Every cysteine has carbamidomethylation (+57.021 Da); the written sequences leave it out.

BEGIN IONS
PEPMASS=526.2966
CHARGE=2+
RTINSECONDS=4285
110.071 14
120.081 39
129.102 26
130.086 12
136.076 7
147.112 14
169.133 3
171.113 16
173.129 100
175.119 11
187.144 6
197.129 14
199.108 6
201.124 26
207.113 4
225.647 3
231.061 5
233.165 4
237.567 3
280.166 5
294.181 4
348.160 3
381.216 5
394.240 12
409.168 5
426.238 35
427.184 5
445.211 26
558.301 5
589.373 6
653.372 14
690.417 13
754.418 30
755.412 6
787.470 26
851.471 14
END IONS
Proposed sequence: SIPTVM(ox)IFK [0.99]
PTMs: oxidation on M6
Chemical formula: C49H82N10O13S
Calculated monoisotopic mass: 1050.5784 Da
Intensity explained: 82%
Cleavages seen: 5 of 8
Observed mass: 1050.579 Da
Residues the ladder does not order: S1-I2, V5-I7
Explained peaks:
120.081,imm. F
129.102,y1-H2O
130.086,y1-NH3
147.112,y1
171.113,internal PT-CO
173.129,a2
199.108,internal PT
201.124,b2
280.166,b3-H2O
294.181,y2
348.160,internal TVM(ox)
381.216,b4-H2O
394.240,y7-CH4SO^2
426.238,y7^2
445.211,internal PTVM(ox)
589.373,y5-CH4SO
653.372,y5
690.417,y6-CH4SO
754.418,y6
787.470,y7-CH4SO
851.471,y7

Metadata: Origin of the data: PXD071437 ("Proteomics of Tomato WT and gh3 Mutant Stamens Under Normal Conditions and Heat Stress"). The biological material was derived from Solanum lycopersicum. The sample: strain: Micro-Tom; material: stamens from 10 mm floral buds. Digest: trypsin. The mass spectrometer used for acquisition was Q Exactive.